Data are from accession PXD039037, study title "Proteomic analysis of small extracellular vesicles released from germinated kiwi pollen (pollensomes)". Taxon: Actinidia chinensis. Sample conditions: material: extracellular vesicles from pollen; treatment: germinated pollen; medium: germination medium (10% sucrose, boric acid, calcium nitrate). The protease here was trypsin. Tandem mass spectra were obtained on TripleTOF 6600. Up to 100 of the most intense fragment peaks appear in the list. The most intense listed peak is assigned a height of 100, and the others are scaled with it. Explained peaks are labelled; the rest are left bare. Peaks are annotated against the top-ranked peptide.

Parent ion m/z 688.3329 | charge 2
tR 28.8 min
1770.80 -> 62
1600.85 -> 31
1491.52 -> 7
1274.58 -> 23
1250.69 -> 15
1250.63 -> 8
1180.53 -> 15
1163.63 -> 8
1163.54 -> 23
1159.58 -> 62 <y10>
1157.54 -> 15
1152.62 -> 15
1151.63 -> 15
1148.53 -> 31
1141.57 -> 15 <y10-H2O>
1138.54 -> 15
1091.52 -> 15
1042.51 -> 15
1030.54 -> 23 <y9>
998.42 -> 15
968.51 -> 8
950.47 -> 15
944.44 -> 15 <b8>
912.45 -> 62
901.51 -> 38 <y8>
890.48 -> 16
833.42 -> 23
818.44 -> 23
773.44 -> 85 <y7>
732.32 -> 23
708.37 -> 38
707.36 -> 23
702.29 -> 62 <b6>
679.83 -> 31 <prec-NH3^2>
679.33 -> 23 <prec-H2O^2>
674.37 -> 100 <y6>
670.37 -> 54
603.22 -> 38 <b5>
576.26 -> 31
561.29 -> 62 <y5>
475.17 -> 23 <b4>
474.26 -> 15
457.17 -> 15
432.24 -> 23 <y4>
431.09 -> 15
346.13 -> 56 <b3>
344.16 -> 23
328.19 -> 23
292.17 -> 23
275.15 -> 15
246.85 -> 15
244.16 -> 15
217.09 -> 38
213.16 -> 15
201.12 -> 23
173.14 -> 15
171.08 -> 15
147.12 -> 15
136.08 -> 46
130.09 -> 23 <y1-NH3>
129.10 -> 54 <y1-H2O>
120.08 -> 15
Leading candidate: TDEEQVIEGLDK
Confidence: secure, 99%
Monoisotopic mass: 1374.6515 Da
Explained intensity: 42%
Bond coverage: 7 of 11
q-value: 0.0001
Protein: peptidylprolyl isomerase (CEY00_Acc14731, A0A2R6QSM3)
Taxon: Actinidia chinensis
Measured neutral mass: 1374.651 Da